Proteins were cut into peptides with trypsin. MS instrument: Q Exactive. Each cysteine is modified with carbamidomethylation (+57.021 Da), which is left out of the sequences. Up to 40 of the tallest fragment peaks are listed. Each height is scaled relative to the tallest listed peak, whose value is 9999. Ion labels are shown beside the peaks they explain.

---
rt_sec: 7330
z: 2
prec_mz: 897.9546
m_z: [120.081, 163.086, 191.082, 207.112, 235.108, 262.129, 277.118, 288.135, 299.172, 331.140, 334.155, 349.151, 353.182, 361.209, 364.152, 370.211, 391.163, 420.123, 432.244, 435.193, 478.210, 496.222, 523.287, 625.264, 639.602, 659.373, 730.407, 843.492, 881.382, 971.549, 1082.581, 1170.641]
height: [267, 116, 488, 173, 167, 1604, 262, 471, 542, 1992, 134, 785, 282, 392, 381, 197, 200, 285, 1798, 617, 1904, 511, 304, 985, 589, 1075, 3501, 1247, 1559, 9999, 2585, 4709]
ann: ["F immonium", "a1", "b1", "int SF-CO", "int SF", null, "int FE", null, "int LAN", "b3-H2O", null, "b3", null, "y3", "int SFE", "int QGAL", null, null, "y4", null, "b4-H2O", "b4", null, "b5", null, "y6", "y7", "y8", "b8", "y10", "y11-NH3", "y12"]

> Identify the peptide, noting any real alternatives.
1. (+43.01)-FASFEAQGALANIAVDK | 90%

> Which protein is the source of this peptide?
HLA class II histocompatibility antigen, DR alpha chain (HLA-DRA, P01903), residues 76 to 92.